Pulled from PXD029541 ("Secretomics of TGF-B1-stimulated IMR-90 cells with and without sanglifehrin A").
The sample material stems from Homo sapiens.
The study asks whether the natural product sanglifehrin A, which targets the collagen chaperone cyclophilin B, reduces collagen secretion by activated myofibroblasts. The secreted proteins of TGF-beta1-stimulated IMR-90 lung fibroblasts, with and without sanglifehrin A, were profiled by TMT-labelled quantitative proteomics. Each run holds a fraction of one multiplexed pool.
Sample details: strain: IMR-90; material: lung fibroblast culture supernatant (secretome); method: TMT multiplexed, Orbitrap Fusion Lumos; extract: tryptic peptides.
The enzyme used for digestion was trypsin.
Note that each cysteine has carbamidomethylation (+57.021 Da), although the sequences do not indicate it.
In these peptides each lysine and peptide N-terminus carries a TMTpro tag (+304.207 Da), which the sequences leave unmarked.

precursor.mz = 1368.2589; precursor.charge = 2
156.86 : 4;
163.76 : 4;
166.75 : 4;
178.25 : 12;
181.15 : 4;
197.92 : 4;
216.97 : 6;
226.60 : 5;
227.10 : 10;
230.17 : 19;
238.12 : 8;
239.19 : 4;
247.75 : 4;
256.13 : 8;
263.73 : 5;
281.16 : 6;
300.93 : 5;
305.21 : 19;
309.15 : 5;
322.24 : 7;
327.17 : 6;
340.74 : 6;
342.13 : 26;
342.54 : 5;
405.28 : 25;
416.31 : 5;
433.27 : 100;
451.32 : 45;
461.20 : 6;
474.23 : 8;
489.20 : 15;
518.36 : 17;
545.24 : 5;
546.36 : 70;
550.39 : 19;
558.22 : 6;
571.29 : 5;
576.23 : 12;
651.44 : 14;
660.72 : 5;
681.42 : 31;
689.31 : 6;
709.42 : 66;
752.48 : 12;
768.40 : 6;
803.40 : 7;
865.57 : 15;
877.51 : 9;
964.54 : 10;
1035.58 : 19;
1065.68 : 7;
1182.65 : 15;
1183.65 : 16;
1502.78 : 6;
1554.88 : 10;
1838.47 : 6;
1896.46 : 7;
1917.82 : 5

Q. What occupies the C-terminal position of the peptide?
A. Lysine, written K.

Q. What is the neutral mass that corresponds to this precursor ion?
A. Multiplying (m/z − 1.00728) by 2 gives a neutral mass of 2734.503 Da.

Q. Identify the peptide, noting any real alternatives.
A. QLYPASAFPEDFSILTTVK
Match confidence: high

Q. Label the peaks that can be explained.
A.
227.10 internal PE
238.12 internal PAS-H2O
256.13 internal PAS
305.21 whole tag
327.17 internal PASA
342.13 internal PED
405.28 a1
433.27 b1
451.32 y1
474.23 internal PASAF
489.20 internal FPED
518.36 a2
546.36 b2
550.39 y2
571.29 internal PASAFP
576.23 internal PEDFS
651.44 y3
681.42 a3
689.31 internal PEDFSI
709.42 b3
752.48 y4
865.57 y5
877.51 b5
964.54 b6
1035.58 b7
1065.68 y7
1182.65 b8
1183.65 b8 isotope

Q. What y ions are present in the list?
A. y1, y2, y3, y4, y5 and y7.

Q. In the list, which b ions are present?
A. b1, b2, b3, b5, b6, b7 and b8.

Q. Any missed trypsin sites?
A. No missed cleavages.

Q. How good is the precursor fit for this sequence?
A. The theoretical value, m/z 1368.2612, yields a relative error of -1.7 ppm.